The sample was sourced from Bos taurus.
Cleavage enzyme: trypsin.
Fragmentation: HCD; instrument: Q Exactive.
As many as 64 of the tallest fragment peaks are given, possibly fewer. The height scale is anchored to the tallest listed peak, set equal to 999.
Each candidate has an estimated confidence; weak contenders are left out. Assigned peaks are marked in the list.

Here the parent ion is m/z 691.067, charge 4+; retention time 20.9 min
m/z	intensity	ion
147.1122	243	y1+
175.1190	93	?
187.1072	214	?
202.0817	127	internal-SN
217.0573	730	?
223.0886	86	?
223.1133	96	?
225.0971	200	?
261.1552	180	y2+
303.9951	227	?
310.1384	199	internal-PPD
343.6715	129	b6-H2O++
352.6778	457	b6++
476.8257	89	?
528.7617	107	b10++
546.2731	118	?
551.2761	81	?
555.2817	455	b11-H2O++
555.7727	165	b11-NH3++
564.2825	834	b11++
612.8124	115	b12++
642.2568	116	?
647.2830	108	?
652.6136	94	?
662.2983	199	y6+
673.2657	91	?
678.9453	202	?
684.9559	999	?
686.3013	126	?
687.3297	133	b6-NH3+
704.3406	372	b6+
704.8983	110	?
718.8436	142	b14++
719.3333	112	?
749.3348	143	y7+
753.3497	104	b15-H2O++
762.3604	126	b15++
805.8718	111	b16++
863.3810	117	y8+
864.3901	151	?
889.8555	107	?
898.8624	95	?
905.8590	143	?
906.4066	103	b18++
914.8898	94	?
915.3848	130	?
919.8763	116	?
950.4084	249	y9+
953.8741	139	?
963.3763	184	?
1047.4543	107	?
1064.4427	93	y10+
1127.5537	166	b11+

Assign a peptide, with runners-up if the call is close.
HTRPPDPPASAPPDSSSNSNSGSQENK
ID confidence: confident, 99%

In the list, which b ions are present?
b6, b10, b11, b12, b14, b15, b16 and b18.